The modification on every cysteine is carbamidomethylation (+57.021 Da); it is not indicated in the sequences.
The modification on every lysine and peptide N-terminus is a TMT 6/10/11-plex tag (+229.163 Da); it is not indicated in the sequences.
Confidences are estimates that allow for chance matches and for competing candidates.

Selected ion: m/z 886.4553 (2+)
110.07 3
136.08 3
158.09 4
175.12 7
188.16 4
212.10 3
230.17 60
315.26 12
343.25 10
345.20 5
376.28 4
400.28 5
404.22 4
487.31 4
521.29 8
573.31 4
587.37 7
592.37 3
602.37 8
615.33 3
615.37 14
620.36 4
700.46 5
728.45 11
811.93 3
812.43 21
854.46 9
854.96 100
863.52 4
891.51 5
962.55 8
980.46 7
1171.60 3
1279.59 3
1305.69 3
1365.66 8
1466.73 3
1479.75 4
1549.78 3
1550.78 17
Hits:
1) LGSQIYAM[+15.9949]AGMQTR (toss-up, 55%)
2) LGSQIYAMAGM[+15.9949]QTR (toss-up, 45%)
Same sequence; the site is what is uncertain.
Precursor neutral mass: 1770.896 Da
Ions assigned for the leading candidate:
y1	175.12
y3	404.22
b1	343.25
b2	400.28
b3	487.31
b4	615.37
b5	728.45
b6	891.51
b7	962.55
y1-NH3	158.09
y9-CH4SO	980.46
y13-CH4SO	1365.66
a1	315.26
a4	587.37
a5	700.46
a6	863.52
precursor-CH4SO++	854.46
immonium Y	136.08
tag ion	230.17

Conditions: Digestion protease: trypsin. The data come from Orbitrap Fusion Lumos.